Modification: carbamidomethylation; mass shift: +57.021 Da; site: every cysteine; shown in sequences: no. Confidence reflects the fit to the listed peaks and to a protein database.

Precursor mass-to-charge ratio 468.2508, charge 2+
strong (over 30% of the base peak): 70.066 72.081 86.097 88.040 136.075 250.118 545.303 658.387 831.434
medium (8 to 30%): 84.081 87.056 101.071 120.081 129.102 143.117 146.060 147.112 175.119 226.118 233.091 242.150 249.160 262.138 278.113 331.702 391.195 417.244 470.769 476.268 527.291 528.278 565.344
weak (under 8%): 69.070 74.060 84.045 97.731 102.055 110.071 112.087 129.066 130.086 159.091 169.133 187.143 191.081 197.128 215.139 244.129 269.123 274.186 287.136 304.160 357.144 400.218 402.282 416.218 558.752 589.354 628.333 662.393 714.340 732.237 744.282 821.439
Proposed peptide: NYIQIER
Estimated confidence: 99%
Explained intensity: 55%; Bonds covered: 5 of 6; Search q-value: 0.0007; Taxon: Homo sapiens
Ions assigned:
- 250.118: a2
- 86.097: immonium L/I
- 658.387: y5
- 545.303: y4
- 136.075: immonium Y
- 175.119: y1
- 278.113: b2
- 417.244: y3
- 528.278: y4-17
- 527.291: y4-18
- 391.195: b3
- 87.056: a1
- 242.150: IQ internal
- 101.071: immonium Q
- 287.136: y2-17
- 84.045: immonium E-18
- 304.160: y2
- 102.055: immonium E
- 400.218: y3-17
- 112.087: immonium R-17

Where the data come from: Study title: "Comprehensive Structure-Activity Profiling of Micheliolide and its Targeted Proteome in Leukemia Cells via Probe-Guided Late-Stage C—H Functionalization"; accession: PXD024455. Sample source (organism): Homo sapiens. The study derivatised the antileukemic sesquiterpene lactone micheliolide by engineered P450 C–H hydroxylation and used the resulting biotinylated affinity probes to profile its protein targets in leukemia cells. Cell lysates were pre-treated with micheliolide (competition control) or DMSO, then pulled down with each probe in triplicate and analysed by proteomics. Peptides were produced with trypsin as the protease. These are HCD spectra acquired on Q Exactive Plus.